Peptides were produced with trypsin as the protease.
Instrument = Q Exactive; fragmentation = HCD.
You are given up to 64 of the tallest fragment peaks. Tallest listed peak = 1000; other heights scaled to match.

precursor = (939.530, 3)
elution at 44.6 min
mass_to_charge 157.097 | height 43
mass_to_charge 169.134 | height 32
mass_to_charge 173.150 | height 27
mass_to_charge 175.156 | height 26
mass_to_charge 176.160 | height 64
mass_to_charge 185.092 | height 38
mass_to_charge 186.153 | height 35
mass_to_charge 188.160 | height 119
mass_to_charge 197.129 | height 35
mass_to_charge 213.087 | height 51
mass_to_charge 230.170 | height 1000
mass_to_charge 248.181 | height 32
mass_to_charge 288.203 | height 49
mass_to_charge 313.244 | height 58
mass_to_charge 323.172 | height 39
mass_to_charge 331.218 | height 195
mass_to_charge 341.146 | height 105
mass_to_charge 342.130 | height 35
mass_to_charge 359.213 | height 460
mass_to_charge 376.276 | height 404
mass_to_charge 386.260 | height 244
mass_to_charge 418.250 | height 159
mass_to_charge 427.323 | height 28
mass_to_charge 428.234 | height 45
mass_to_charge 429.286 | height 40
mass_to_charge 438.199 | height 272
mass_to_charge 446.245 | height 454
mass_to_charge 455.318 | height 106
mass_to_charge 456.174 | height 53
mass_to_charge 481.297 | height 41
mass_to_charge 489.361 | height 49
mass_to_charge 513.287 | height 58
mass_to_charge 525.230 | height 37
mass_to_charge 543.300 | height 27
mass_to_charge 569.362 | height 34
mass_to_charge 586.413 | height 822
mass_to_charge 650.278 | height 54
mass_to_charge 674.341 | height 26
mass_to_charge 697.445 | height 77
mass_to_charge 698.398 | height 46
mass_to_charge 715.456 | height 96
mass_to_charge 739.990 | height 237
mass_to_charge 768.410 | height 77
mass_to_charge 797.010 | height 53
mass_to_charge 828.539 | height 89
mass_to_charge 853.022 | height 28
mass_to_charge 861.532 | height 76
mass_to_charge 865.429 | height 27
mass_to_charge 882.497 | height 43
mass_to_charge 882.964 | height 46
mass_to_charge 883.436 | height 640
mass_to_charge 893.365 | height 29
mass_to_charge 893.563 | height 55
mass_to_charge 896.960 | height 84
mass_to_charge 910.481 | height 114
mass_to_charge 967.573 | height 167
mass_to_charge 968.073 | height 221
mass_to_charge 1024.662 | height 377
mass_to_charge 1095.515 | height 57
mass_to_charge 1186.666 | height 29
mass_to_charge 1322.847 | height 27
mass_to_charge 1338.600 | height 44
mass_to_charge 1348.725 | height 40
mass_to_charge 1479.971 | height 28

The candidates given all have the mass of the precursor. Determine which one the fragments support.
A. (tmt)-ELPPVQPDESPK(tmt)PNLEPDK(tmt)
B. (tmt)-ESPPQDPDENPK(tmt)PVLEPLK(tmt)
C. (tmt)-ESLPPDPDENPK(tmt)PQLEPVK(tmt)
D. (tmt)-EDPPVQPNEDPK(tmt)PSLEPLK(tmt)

B

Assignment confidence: 0.99
Identified fragments:
230.170 cleaved tag
586.413 y3
883.436 b6
359.213 b1
446.245 b2
376.276 y1
1024.662 y7
438.199 int. PPQD
739.990 y9^2+
968.073 y13^2+ isotope
331.218 a1
967.573 y13^2+
418.250 a2
910.481 int. PDENPK(tmt)
455.318 int. PK(tmt)
341.146 int. PQD
715.456 y4
828.539 y5
896.960 b12^2+
768.410 b5
697.445 y4-H2O
861.532 y11^2+
1095.515 b8
893.563 int. PK(tmt)PVLE
650.278 int. PPQDPD
797.010 y10^2+
456.174 int. QDPD
213.087 int. DP
489.361 y2
428.234 b2-H2O
1338.600 b10
157.097 int. SP-CO
323.172 int. PPQ
185.092 int. SP
342.130 int. PDE
197.129 int. PV
569.362 int. NPK(tmt)
169.134 int. PV-CO
427.323 int. PK(tmt)-CO
853.022 y11-NH3^2+
865.429 b6-H2O
543.300 b3